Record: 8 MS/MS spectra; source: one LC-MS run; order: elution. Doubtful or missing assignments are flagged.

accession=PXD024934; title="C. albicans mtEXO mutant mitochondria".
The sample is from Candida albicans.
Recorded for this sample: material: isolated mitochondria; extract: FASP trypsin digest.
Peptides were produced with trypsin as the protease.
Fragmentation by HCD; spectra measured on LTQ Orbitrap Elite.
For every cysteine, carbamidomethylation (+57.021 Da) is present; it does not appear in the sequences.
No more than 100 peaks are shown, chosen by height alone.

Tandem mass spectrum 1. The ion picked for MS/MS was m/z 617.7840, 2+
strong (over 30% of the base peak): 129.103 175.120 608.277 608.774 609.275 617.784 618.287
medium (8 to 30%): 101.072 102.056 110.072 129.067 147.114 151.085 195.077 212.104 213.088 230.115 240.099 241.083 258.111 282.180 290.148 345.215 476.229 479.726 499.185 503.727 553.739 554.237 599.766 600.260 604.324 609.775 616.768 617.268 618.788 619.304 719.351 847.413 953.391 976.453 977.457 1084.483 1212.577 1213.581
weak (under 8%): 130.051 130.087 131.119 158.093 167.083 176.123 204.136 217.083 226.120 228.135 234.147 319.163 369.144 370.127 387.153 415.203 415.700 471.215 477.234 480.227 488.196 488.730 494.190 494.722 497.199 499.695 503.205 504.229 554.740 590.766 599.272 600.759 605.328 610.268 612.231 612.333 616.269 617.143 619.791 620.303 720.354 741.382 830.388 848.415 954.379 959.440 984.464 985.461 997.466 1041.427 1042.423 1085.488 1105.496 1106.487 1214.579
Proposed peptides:
  QEEQDKWDR selected as M+1 (almost certain)
Assigned peaks:
- 175.120: y1 +R
- 290.148: y2 +D
- 476.229: y3 +W
- 604.324: y4 +K
- 719.351: y5 +D
- 847.413: y6 +Q
- 976.453: y7 +E
- 488.730: y7^2
- 1105.496: y8 +E
- 258.111: b2 +QE
- 387.153: b3 +E
- 158.093: y1-NH3
- 830.388: y6-NH3
- 415.203: y6-H2O^2
- 415.700: y6-NH3^2
- 479.726: y7-H2O^2
- 240.099: b2-H2O
- 241.083: b2-NH3
- 369.144: b3-H2O
- 370.127: b3-NH3
- 497.199: b4-H2O
- 612.231: b5-H2O
- 1041.427: b8-H2O
- 1042.423: b8-NH3
- 101.072: a1
- 230.115: a2
- 608.277: prec-H2O^2
- 608.774: prec-NH3^2
- 102.056: immonium E
- 176.123: y1 M+1
- 477.234: y3 M+1
- 480.227: y7-H2O^2 M+1
- 605.328: y4 M+1
- 609.275: prec-NH3^2 M+1
- 609.775: prec-NH3^2 M+2
- 720.354: y5 M+1
- 848.415: y6 M+1
- 977.457: y7 M+1

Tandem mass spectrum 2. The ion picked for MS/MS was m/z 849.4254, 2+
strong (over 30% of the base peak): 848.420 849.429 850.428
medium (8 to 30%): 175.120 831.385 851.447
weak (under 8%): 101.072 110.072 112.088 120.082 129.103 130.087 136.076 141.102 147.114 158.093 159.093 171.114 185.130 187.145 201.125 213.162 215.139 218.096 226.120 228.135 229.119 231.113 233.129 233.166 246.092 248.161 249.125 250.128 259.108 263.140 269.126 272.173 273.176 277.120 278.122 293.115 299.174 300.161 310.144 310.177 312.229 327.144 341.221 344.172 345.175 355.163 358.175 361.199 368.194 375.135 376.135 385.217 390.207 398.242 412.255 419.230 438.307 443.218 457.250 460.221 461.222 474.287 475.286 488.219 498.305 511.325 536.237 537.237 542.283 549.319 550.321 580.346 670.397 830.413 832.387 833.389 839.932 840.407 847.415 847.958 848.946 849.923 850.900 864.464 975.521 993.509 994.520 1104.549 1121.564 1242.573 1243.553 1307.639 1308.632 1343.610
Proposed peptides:
  EFLWQEGHTAHLTK selected as M+1 (highly likely)
Assigned peaks:
- 147.114: y1 +K
- 248.161: y2 +T
- 498.305: y4 +HL
- 670.397: y6 +TA
- 864.464: y8 +GH
- 993.509: y9 +E
- 1121.564: y10 +Q
- 1307.639: y11 +W
- 277.120: b2 +EF
- 390.207: b3 +L
- 129.103: y1-H2O
- 130.087: y1-NH3
- 975.521: y9-H2O
- 1104.549: y10-NH3
- 259.108: b2-H2O
- 249.125: a2
- 839.932: prec-H2O^2
- 840.407: prec-NH3^2
- 101.072: immonium Q
- 110.072: immonium H
- 120.082: immonium F
- 159.093: immonium W
- 250.128: a2 M+1
- 278.122: b2 M+1
- 994.520: y9 M+1
- 1308.632: y11 M+1

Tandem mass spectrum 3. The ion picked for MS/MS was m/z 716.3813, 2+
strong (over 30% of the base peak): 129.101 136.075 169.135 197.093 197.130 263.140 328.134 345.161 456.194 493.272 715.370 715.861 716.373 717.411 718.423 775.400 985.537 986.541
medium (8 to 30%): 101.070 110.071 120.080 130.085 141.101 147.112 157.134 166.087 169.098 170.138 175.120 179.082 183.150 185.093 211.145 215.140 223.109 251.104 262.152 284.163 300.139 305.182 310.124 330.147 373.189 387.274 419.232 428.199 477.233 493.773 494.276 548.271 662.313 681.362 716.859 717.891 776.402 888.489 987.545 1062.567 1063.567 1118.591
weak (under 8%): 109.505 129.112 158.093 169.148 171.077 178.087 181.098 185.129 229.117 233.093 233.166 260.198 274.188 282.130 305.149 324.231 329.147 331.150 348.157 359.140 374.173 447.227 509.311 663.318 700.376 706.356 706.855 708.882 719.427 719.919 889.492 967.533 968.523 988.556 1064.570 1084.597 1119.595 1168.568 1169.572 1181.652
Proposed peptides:
  YSPVPIINAGN(deam)GTK (highly likely)
Assigned peaks:
- 147.112: y1 +K
- 305.182: y3 +GT
- 477.233: y5 +GN(deam)
- 548.271: y6 +A
- 662.313: y7 +N
- 775.400: y8 +I
- 888.489: y9 +I
- 985.537: y10 +P
- 493.272: y10^2
- 1084.597: y11 +V
- 1181.652: y12 +P
- 251.104: b2 +YS
- 348.157: b3 +P
- 447.227: b4 +V
- 130.085: y1-NH3
- 967.533: y10-H2O
- 233.093: b2-H2O
- 330.147: b3-H2O
- 223.109: a2
- 419.232: a4
- 284.163: int. SPV
- 324.231: int. PII
- 509.311: int. PIINA
- 136.075: immonium Y
- 331.150: b3-H2O M+1
- 493.773: y10^2 M+1
- 494.276: y10^2 M+2
- 663.318: y7 M+1
- 776.402: y8 M+1
- 889.492: y9 M+1
- 986.541: y10 M+1
- 987.545: y10 M+2
- 988.556: y10 M+3

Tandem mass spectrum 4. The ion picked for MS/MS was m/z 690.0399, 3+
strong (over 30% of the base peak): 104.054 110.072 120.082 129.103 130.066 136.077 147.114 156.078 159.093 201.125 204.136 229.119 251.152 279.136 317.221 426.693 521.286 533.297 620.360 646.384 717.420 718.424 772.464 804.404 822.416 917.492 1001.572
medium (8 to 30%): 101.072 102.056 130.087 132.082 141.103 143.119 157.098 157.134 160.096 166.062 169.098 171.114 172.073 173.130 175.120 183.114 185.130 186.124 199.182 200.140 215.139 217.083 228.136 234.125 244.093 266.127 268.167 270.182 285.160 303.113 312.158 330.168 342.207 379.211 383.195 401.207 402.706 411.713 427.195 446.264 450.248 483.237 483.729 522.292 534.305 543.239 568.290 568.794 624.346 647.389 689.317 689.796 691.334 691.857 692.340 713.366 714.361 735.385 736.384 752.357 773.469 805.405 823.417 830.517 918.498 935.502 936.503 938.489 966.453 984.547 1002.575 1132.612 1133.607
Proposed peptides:
  IHQAAVDSLMGNLALSEIGK selected as M+1 (almost certain)
Assigned peaks:
- 147.114: y1 +K
- 204.136: y2 +G
- 317.221: y3 +I
- 446.264: y4 +E
- 533.297: y5 +S
- 646.384: y6 +L
- 717.420: y7 +A
- 1001.572: y10 +GNL
- 1132.612: y11 +M
- 251.152: b2 +IH
- 379.211: b3 +Q
- 450.248: b4 +A
- 521.286: b5 +A
- 620.360: b6 +V
- 735.385: b7 +D
- 822.416: b8 +S
- 411.713: b8^2
- 935.502: b9 +L
- 129.103: y1-H2O
- 130.087: y1-NH3
- 186.124: y2-H2O
- 984.547: y10-NH3
- 804.404: b8-H2O
- 402.706: b8-H2O^2
- 917.492: b9-H2O
- 143.119: int. AV-CO
- 157.134: int. LA-CO
- 171.114: int. AV
- 172.073: int. GN
- 173.130: int. SL-CO
- 183.114: int. SL-H2O
- 185.130: int. LA
- 200.140: int. NL-CO
- 201.125: int. SL
- 217.083: int. SE
- 228.136: int. NL
- 266.127: int. HQ
- 285.160: int. GNL
- 303.113: int. MGN
- 312.158: int. LSE-H2O
- 330.168: int. LSE
- 401.207: int. ALSE
- 101.072: immonium Q
- 102.056: immonium E
- 104.054: immonium M
- 110.072: immonium H
- 522.292: b5 M+1
- 534.305: y5 M+1
- 647.389: y6 M+1
- 718.424: y7 M+1
- 736.384: b7 M+1
- 805.405: b8-H2O M+1
- 823.417: b8 M+1
- 918.498: b9-H2O M+1
- 936.503: b9 M+1
- 1002.575: y10 M+1
- 1133.607: y11 M+1

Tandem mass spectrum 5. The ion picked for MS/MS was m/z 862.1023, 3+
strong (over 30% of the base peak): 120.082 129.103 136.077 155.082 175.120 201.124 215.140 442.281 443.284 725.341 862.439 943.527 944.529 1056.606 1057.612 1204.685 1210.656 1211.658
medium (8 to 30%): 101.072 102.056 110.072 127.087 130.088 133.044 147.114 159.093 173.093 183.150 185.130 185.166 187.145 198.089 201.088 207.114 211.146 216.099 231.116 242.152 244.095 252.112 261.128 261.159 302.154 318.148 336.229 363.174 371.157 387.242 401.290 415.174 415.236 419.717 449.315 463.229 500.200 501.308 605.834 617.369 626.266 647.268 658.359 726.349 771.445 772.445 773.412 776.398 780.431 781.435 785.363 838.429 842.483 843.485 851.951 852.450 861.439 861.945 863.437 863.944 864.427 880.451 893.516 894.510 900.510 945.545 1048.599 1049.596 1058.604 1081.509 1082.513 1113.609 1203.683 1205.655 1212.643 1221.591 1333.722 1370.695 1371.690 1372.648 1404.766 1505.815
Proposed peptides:
  HNYPNVISSSLCPGYLYTDLIR selected as M+2 (almost certain)
Assigned peaks:
- 175.120: y1 +R
- 401.290: y3 +LI
- 617.369: y5 +TD
- 780.431: y6 +Y
- 893.516: y7 +L
- 1113.609: y9 +GY
- 1210.656: y10 +P
- 605.834: y10^2
- 1370.695: y11 +C
- 252.112: b2 +HN
- 415.174: b3 +Y
- 626.266: b5 +PN
- 725.341: b6 +V
- 363.174: b6^2
- 838.429: b7 +I
- 419.717: b7^2
- 463.229: b8^2 +S
- 1372.648: b12
- 864.427: y15-NH3^2
- 1081.509: b10-H2O
- 861.439: prec^3
- 318.148: int. PGY
- 110.072: immonium H
- 133.044: immonium C(cam)
- 136.077: immonium Y
- 726.349: b6 M+1
- 781.435: y6 M+1
- 1082.513: b10-H2O M+1
- 1211.658: y10 M+1
- 1371.690: y11 M+1

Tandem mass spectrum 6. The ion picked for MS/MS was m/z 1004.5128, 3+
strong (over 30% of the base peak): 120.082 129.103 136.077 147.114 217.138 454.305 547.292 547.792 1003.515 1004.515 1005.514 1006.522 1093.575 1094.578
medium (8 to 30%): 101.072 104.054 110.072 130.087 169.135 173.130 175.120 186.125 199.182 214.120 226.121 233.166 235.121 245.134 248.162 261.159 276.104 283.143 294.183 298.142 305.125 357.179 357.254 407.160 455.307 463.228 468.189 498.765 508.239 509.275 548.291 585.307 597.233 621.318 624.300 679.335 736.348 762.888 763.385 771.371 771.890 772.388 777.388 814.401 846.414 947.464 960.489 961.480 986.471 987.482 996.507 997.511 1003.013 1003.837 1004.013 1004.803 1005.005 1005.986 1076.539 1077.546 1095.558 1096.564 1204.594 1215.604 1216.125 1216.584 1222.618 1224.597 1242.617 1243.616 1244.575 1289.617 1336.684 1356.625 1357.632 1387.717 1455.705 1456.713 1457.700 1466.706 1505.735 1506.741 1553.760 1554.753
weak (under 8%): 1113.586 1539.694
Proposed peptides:
  LMTSFPHVETVN(deam)VSMLEPPKFDFNTK selected as M+2 (more likely than not)
  LMTSFPHVETVNVSMLEPPKFDFNTK selected as M+3 (less likely)
Assigned peaks, taking the likeliest candidate:
- 147.114: y1 +K
- 248.162: y2 +T
- 509.275: y4 +FN
- 624.300: y5 +D
- 771.371: y6 +F
- 996.507: y8 +PK
- 498.765: y8^2
- 1093.575: y9 +P
- 547.292: y9^2
- 1222.618: y10 +E
- 1466.706: y12 +ML
- 1553.760: y13 +S
- 777.388: y13^2
- 1215.604: y21^2
- 245.134: b2 +LM
- 814.401: b7
- 1242.617: b11
- 1357.632: b12 +N(deam)
- 679.335: b12^2
- 1456.713: b13 +V
- 772.388: b14^2 +S
- 129.103: y1-H2O
- 130.087: y1-NH3
- 1076.539: y9-NH3
- 1204.594: y10-H2O
- 1224.597: b11-H2O
- 763.385: b14-H2O^2
- 217.138: a2
- 1003.837: prec^3
- 235.121: int. PH
- 585.307: int. PPKFD
- 104.054: immonium M
- 110.072: immonium H
- 120.082: immonium F
- 547.792: y9^2 M+1
- 548.291: y9^2 M+2
- 997.511: y8 M+1
- 1077.546: y9-NH3 M+1
- 1094.578: y9 M+1
- 1243.616: b11 M+1
- 1554.753: y13 M+1

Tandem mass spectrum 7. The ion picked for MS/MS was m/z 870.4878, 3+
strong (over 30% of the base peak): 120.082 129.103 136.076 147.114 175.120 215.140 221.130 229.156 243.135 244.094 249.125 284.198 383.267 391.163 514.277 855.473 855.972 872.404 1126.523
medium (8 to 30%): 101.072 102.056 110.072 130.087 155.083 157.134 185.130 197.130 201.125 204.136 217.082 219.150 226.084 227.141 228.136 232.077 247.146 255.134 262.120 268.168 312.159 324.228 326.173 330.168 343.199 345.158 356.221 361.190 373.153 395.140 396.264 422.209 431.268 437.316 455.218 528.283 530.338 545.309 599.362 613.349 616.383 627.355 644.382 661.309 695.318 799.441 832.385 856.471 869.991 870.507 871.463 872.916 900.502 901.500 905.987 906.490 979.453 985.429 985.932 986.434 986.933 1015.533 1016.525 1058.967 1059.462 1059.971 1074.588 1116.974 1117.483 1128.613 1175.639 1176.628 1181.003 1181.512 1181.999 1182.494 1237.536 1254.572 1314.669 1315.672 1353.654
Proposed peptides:
  IELSELLTPGLKGELDTSVVPNGAR selected as M+1 (almost certain)
Assigned peaks:
- 175.120: y1 +R
- 514.277: y5
- 613.349: y6 +V
- 799.441: y8 +SV
- 900.502: y9 +T
- 1015.533: y10 +D
- 1128.613: y11 +L
- 1314.669: y13 +GE
- 855.473: y17^2
- 905.987: y18^2 +T
- 243.135: b2 +IE
- 356.221: b3 +L
- 249.125: y5-NH3^2
- 1074.588: y21-H2O^2
- 215.140: a2
- 268.168: int. PGL
- 312.159: int. ELS-H2O
- 330.168: int. ELS
- 396.264: int. PGLK
- 102.056: immonium E
- 855.972: y17^2 M+1
- 856.471: y17^2 M+2
- 901.500: y9 M+1
- 906.490: y18^2 M+1
- 1315.672: y13 M+1

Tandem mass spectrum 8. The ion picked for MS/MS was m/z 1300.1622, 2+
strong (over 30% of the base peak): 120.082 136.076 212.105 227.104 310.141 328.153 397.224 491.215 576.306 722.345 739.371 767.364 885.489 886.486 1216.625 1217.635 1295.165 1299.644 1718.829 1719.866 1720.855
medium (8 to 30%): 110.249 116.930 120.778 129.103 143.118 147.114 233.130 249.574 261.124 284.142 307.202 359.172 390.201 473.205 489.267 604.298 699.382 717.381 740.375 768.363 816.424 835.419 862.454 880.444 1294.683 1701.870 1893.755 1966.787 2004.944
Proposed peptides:
  YPETYLLPGN(deam)SFPAYPWLVNEK (about even)
  YPETYLLPGNSFPAYPWLVNEK selected as M+1 (about even)
Assigned peaks, taking the likeliest candidate:
- 147.114: y1 +K
- 390.201: y3 +NE
- 489.267: y4 +V
- 885.489: y7 +PWL
- 1216.625: y10 +PAY
- 1719.866: y15
- 261.124: b2 +YP
- 491.215: b4 +ET
- 767.364: b6 +YL
- 880.444: b7 +L
- 129.103: y1-H2O
- 473.205: b4-H2O
- 862.454: b7-H2O
- 233.130: a2
- 739.371: a6
- 310.141: int. PET-H2O
- 328.153: int. PET
- 397.224: int. PWL
- 604.298: int. PETYL
- 717.381: int. PETYLL
- 120.082: immonium F
- 136.076: immonium Y
- 740.375: a6 M+1
- 768.363: b6 M+1
- 886.486: y7 M+1
- 1217.635: y10 M+1
- 1720.855: y15 M+1